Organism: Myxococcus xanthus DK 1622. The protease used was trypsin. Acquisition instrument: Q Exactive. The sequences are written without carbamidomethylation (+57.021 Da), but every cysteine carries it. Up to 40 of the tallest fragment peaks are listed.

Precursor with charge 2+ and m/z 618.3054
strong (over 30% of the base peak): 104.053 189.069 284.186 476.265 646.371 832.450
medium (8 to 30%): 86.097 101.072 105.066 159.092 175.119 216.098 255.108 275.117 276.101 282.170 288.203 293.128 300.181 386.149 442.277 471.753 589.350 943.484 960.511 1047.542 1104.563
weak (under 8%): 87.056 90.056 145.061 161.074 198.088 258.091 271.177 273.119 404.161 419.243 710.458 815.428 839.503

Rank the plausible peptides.
- MGSQWGLGMLR (confidence 0.99)

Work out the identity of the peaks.
m/z 86.10: imm(L/I)
m/z 101.07: imm(Q)
m/z 104.05: imm(M)
m/z 145.06: int(GS)
m/z 159.09: imm(W)
m/z 161.07: a2
m/z 175.12: y1
m/z 189.07: b2
m/z 198.09: int(SQ-H2O)
m/z 216.10: int(SQ)
m/z 255.11: int(GSQ-H2O)
m/z 258.09: b3-H2O
m/z 271.18: y2-NH3
m/z 273.12: int(GSQ)
m/z 276.10: b3
m/z 288.20: y2
m/z 386.15: b4-H2O
m/z 404.16: b4
m/z 419.24: y3
m/z 476.27: y4
m/z 589.35: y5
m/z 646.37: y6
m/z 815.43: y7-NH3
m/z 832.45: y7
m/z 943.48: y8-NH3
m/z 960.51: y8
m/z 1047.54: y9
m/z 1104.56: y10

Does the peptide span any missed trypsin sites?
None were missed.

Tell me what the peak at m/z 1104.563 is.
m/z 1104.563 corresponds to y10, i.e. the last 10 residues (GSQWGLGMLR), charge 1+.